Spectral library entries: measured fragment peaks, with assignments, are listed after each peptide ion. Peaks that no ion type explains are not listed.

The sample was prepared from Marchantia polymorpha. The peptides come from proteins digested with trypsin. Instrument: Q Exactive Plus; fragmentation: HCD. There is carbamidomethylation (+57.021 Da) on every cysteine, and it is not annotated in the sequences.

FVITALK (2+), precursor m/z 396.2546
120.081(999) immonium F
129.102(79) y1-H2O
130.086(65) y1-NH3
147.112(142) y1
173.092(24) internal-TA
197.128(52) internal-IT-H2O
215.139(36) internal-IT
219.149(675) a2
242.184(15) y2-H2O
247.143(141) b2
260.196(111) y2
268.165(147) internal-ITA-H2O
286.175(103) internal-ITA
331.233(108) y3
385.243(21) internal-VITA
399.260(23) internal-ITAL
432.280(190) y4
527.354(43) y5-H2O
545.364(517) y5
644.431(144) y6
Confidence: confident, 99%

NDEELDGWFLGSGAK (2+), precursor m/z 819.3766
102.055(231) immonium E
120.081(180) immonium F
129.102(131) y1-H2O
130.086(92) y1-NH3
147.113(194) y1
159.091(149) immonium W
201.123(137) y2-NH3
202.082(251) a2
212.066(49) b2-H2O
213.051(126) b2-NH3
217.081(50) internal-DE-CO
218.149(62) y2
229.118(81) internal-LD
230.077(999) b2
241.081(121) internal-EE-H2O
245.076(162) internal-DE
259.091(233) internal-EE
275.171(188) y3
341.108(109) b3-H2O
342.091(143) b3-NH3
354.166(51) internal-EEL-H2O
356.108(52) internal-DEE-H2O
359.119(613) b3
362.202(192) y4
372.175(54) internal-EEL
374.119(175) internal-DEE
419.224(725) y5
460.167(52) a4
470.149(92) b4-H2O
471.134(141) b4-NH3
488.160(494) b4
532.308(408) y6
679.375(519) y7
810.364(121) precursor-H2O++
865.452(201) y8
922.477(697) y9
1019.486(65) y10-H2O
1037.503(936) y10
1150.587(602) y11
1279.632(315) y12
1408.674(119) y13
Confidence: confident, 99%

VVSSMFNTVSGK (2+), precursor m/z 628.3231
120.081(72) immonium F
129.102(154) y1-H2O
130.086(81) y1-NH3
147.113(168) y1
171.149(999) a2
183.113(74) internal-TV-H2O
187.107(79) y2-NH3
199.144(453) b2
201.123(117) internal-TV
286.174(84) b3
291.166(136) y3
390.236(52) y4
485.731(70) y9++
605.321(79) y6
752.393(235) y7
883.430(96) y8
970.462(236) y9
1039.496(75) y10-H2O
1057.496(845) y10
Confidence: confident, 99%

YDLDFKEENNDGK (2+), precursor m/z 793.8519
120.081(121) immonium F
129.102(647) y1-H2O
130.086(152) y1-NH3
136.075(824) immonium Y
147.113(223) y1
186.124(153) y2-H2O
187.107(113) y2-NH3
204.134(954) y2
251.101(327) a2
276.170(139) internal-FK
279.096(999) b2
319.161(231) y3
344.144(133) internal-DLD
392.182(181) b3
433.203(138) y4
467.215(146) y8++
507.208(415) b4
540.750(454) y9++
547.246(261) y5
598.261(314) y10++
645.805(107) y11-H2O++
654.803(934) y11++
676.284(240) y6
712.320(371) y12++
784.850(313) precursor-H2O++
785.342(215) precursor-NH3++
805.332(614) y7
911.419(109) b7
933.427(502) y8
1080.491(405) y9
1195.511(533) y10
1308.587(103) y11
1383.557(242) b11
Confidence: confident, 99%

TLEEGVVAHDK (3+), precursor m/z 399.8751
102.055(53) immonium E
110.071(61) immonium H
129.102(167) y1-H2O
130.086(25) y1-NH3
143.118(83) internal-VA-CO
147.112(43) y1
157.097(26) internal-GV
171.112(30) internal-VA
181.108(24) internal-AH-CO
187.144(999) a2
197.128(31) b2-H2O
209.103(74) internal-AH
215.138(197) b2
231.097(109) internal-EE-CO
241.082(92) internal-EE-H2O
243.134(91) internal-LE
253.093(67) internal-HD
259.092(44) internal-EE
262.139(118) y2
285.155(49) y5++
286.139(19) internal-EGV
298.104(41) internal-EEG-H2O
308.171(42) internal-VAH
316.113(49) internal-EEG
324.130(38) internal-AHD
363.200(30) y7++
415.182(18) internal-EEGV
418.717(64) y8-H2O++
423.199(47) internal-VAHD
452.225(19) y4-H2O
470.235(315) y4
483.236(85) y9-H2O++
551.292(23) y5-H2O
569.303(355) y5
668.372(26) y6
725.392(159) y7
854.438(50) y8
Confidence: confident, 99%